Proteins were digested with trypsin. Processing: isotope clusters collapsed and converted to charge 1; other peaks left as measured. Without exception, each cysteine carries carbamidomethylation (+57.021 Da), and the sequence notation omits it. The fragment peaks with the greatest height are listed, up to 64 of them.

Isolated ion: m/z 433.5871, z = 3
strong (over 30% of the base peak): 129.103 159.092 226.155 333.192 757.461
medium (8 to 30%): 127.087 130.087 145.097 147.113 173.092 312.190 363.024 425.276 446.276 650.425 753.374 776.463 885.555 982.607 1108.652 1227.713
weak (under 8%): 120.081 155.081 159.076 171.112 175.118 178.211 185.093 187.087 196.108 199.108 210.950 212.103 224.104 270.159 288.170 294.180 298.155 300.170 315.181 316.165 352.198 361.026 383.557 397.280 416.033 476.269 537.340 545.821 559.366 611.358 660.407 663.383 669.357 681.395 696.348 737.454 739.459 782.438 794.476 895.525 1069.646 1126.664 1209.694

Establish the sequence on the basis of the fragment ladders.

The neutral mass calculated from the precursor m/z 433.5871 and charge 3+ is 1297.739 Da.

Reading from the C-terminal end, the y series starts at water plus a proton (19.018):
y1 147.113: +128.095 = K
y2 333.192: +186.079 = W
y3 446.276: +113.084 = L/I
y4 559.366: +113.090 = L/I
y5 660.407: +101.041 = T
y6 757.461: +97.054 = P
y7 885.555: +128.094 = K
y8 982.607: +97.052 = P
y9 1069.646: +87.039 = S
y10 1126.664: +57.018 = G
y11 1227.713: +101.049 = T
From the last y ion to the intact peptide (MH+): 71.03 = A

Sequence matched: ATGSPKPTIIWK (theoretical mass 1297.739 Da). The ladders do not distinguish L from I.

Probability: 99%
Explained peaks:
  129.103 y1-H2O
  130.087 y1-NH3
  145.097 a2
  147.113 y1
  155.081 b2-H2O
  159.076 int TG
  159.092 imm. W
  171.112 int PT-CO
  173.092 b2
  185.093 int SP
  199.108 int PT
  212.103 b3-H2O
  226.155 int PK
  294.180 int PTI-H2O
  300.170 int IW
  312.190 int PTI
  315.181 y2-H2O
  316.165 y2-NH3
  333.192 y2
  425.276 int PTII
  446.276 y3
  537.340 int PKPTI
  559.366 y4
  611.358 int PTIIW
  650.425 int PKPTII
  660.407 y5
  739.459 y6-H2O
  757.461 y6
  885.555 y7
  982.607 y8
  1069.646 y9
  1108.652 y10-H2O
  1126.664 y10
  1209.694 y11-H2O
  1227.713 y11